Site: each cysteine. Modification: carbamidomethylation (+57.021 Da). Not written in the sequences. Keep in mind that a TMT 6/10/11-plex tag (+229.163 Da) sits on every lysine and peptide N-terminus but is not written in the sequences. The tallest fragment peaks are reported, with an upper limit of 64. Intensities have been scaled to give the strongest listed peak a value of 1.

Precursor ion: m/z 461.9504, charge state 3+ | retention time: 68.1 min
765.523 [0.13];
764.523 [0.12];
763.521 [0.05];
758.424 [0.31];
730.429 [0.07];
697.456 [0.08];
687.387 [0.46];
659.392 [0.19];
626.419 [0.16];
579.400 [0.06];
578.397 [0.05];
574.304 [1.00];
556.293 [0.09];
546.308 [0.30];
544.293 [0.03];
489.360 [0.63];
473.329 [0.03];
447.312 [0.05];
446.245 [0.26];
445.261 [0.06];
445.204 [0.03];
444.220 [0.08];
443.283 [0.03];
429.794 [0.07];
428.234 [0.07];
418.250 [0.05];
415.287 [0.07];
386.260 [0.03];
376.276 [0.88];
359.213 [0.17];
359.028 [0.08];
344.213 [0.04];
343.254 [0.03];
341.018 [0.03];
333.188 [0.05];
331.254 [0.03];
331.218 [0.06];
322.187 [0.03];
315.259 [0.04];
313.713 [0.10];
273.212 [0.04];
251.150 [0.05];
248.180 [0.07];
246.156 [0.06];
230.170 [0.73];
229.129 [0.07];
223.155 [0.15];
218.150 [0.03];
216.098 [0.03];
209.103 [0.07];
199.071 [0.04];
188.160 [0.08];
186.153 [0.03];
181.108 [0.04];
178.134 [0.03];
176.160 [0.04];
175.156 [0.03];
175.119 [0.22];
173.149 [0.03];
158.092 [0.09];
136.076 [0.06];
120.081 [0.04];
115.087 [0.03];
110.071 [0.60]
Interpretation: ESQLAHIK
Chance of being right: 99%
Explained intensity: 75%
Backbone bonds with an ion: 7 of 7
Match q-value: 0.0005
Matched peaks:
b3	574.304
y1	376.276
cleaved tag	230.170
y2	489.360
imm(H)	110.071
b4	687.387
b5	758.424
a3	546.308
b2	446.245
a4	659.392
b1	359.213
y3	626.419
internal-HI-CO	223.155
y3++	313.713
b3-H2O	556.293
y4	697.456
b2-H2O	428.234
a5	730.429
internal-AH	209.103
a1	331.218
internal-HI	251.150
a2	418.250
internal-AH-CO	181.108
internal-LAH	322.187
internal-SQ	216.098

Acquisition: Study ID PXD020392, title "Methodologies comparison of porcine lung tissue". The sample under study is from Sus scrofa domesticus. Conditions of this sample: material: lung tissue; tmt mix: control and hydrogen sulfide inhalation lung samples; fraction: fraction 4. Proteins were subjected to digestion with trypsin. Instrument = Orbitrap Fusion Lumos; fragmentation = HCD.